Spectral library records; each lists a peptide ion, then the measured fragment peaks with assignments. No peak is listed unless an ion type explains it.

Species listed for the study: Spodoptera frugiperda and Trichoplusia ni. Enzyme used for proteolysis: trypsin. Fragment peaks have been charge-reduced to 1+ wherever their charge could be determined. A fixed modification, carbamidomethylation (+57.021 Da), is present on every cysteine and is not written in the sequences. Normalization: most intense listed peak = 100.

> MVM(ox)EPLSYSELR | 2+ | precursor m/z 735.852
MZ 136.076 I 3 ion Y immonium; MZ 175.118 I 2 ion y1; MZ 203.122 I 16 ion a2; MZ 231.117 I 2 ion b2; MZ 249.090 I 4 ion M(ox)E-CO internal; MZ 277.086 I 8 ion M(ox)E internal
MZ 288.206 I 3 ion y2; MZ 378.152 I 4 ion b3; MZ 667.342 I 3 ion y5; MZ 754.375 I 13 ion y6; MZ 964.511 I 100 ion y8; MZ 1075.553 I 3 ion y9-H2O
MZ 1076.530 I 2 ion y9-NH3; MZ 1093.552 I 35 ion y9; MZ 1176.592 I 13 ion y10-CH4SO; MZ 1240.594 I 5 ion y10
Chance of being right: 0.99

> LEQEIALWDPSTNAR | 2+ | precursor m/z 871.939
MZ 230.114 I 3 ion EQ-CO internal; MZ 243.134 I 4 ion b2; MZ 258.110 I 12 ion EQ internal; MZ 371.193 I 19 ion b3; MZ 500.235 I 14 ion b4; MZ 645.332 I 100 ion y6
MZ 760.357 I 13 ion y7; MZ 946.436 I 32 ion y8; MZ 1059.528 I 26 ion y9; MZ 1130.550 I 31 ion y10; MZ 1243.652 I 4 ion y11; MZ 1372.696 I 4 ion y12
Chance of being right: 0.99

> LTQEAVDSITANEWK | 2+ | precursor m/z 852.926
MZ 147.113 I 10 ion y1; MZ 159.091 I 7 ion W immonium; MZ 187.144 I 11 ion a2; MZ 197.129 I 10 ion b2-H2O; MZ 230.114 I 41 ion TQ internal; MZ 240.096 I 10 ion QE-H2O internal
MZ 258.110 I 12 ion QE internal; MZ 325.188 I 27 ion b3-H2O; MZ 333.194 I 30 ion y2; MZ 359.157 I 11 ion TQE internal; MZ 430.194 I 8 ion TQEA internal; MZ 576.271 I 12 ion y4
MZ 647.318 I 11 ion y5; MZ 737.343 I 9 ion y13-NH3²⁺; MZ 748.365 I 56 ion y6; MZ 948.485 I 45 ion y8; MZ 1063.500 I 100 ion y9; MZ 1162.570 I 50 ion y10
MZ 1233.619 I 56 ion y11; MZ 1362.659 I 31 ion y12
Chance of being right: 0.99

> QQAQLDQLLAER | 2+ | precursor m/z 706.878
MZ 175.119 I 18 ion y1; MZ 200.104 I 15 ion QA internal; MZ 214.155 I 9 ion QL-CO internal; MZ 239.114 I 19 ion b2-H2O; MZ 240.098 I 31 ion b2-NH3; MZ 242.149 I 4 ion QL internal
MZ 257.125 I 11 ion b2; MZ 304.162 I 4 ion y2; MZ 310.151 I 8 ion b3-H2O; MZ 311.134 I 21 ion b3-NH3; MZ 328.163 I 11 ion b3; MZ 375.200 I 20 ion y3
MZ 438.209 I 4 ion b4-H2O; MZ 439.195 I 11 ion b4-NH3; MZ 488.282 I 15 ion y4; MZ 534.295 I 4 ion y9-H2O²⁺; MZ 601.370 I 13 ion y5; MZ 712.406 I 7 ion y6-NH3
MZ 729.427 I 33 ion y6; MZ 827.422 I 3 ion y7-NH3; MZ 844.454 I 69 ion y7; MZ 957.536 I 65 ion y8; MZ 1068.566 I 12 ion y9-NH3; MZ 1085.597 I 48 ion y9
MZ 1156.632 I 100 ion y10
Chance of being right: 0.99

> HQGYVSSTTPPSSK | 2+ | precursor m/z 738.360
MZ 129.102 I 2 ion y1-H2O; MZ 234.145 I 4 ion y2; MZ 248.116 I 3 ion b2-H2O; MZ 249.098 I 13 ion b2-NH3; MZ 266.125 I 38 ion b2; MZ 323.144 I 3 ion b3
MZ 349.152 I 3 ion QGY internal; MZ 387.185 I 5 ion STTP internal; MZ 418.232 I 13 ion y4; MZ 486.211 I 5 ion b4; MZ 497.275 I 12 ion y5-H2O; MZ 515.283 I 100 ion y5
MZ 585.279 I 6 ion b5; MZ 616.331 I 4 ion y6; MZ 660.827 I 4 ion y13-H2O²⁺; MZ 729.857 I 4 ion parent-NH3²⁺; MZ 891.448 I 12 ion y9; MZ 943.419 I 18 ion b9-H2O
MZ 961.442 I 19 ion b9; MZ 990.509 I 3 ion y10; MZ 1210.597 I 48 ion y12; MZ 1338.642 I 3 ion y13
Chance of being right: 0.99